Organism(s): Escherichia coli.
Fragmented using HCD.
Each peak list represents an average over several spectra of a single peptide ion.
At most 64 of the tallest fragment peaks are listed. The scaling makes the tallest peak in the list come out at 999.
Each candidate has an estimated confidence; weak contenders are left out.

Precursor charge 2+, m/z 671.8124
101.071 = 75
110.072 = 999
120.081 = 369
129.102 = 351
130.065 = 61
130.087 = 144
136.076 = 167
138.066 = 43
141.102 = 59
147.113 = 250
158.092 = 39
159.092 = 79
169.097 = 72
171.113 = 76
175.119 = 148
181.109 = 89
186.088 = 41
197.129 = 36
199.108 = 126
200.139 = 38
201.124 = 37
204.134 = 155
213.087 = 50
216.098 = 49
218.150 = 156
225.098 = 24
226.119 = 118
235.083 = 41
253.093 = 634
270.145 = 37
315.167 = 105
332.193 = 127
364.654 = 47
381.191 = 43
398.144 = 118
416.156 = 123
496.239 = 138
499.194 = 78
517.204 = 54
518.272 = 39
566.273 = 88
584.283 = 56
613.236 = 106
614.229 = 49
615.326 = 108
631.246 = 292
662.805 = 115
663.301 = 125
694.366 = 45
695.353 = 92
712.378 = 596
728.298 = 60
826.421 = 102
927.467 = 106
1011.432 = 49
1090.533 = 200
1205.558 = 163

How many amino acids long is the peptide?
The peptide is 11 residues long.

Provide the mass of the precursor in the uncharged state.
1341.610 Da, from (m/z − 1.00728) × 2.

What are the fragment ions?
{"y1 +K": 147.11, "y2 +A": 218.15, "y3 +N": 332.19, "y4 +W": 518.27, "y5 +P": 615.33, "y6 +P": 712.38, "y7 +N": 826.42, "y8 +T": 927.47, "y9 +Y": 1090.53, "y10 +D": 1205.56, "b2 +HD": 253.09, "b3 +Y": 416.16, "b4 +T": 517.20, "b5 +N": 631.25, "b6 +P": 728.30, "b6++": 364.65, "b8 +PW": 1011.43, "y1-H2O": 129.10, "y1-NH3": 130.09, "y2-H2O": 200.14, "y2-NH3": 201.12, "y3-NH3": 315.17, "y6-NH3": 695.35, "b2-H2O": 235.08, "b3-H2O": 398.14, "b4-H2O": 499.19, "b5-H2O": 613.24, "a2": 225.10, "precursor-H2O++": 662.81, "precursor-NH3++": 663.30, "int(NA-CO)": 158.09, "int(NA)": 186.09, "int(TN)": 216.10, "int(PPW)": 381.19, "int(PPWNA)": 566.27, "immonium H": 110.07, "immonium Y": 136.08, "immonium W": 159.09, "b5-H2O isotope": 614.23}

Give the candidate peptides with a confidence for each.
#1 HDYTNPPWNAK [99%]

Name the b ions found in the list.
b2, b3, b4, b5, b6 and b8.

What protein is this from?
Endo-type membrane-bound lytic murein transglycosylase A (emtA, P0C960), residues 20 to 30.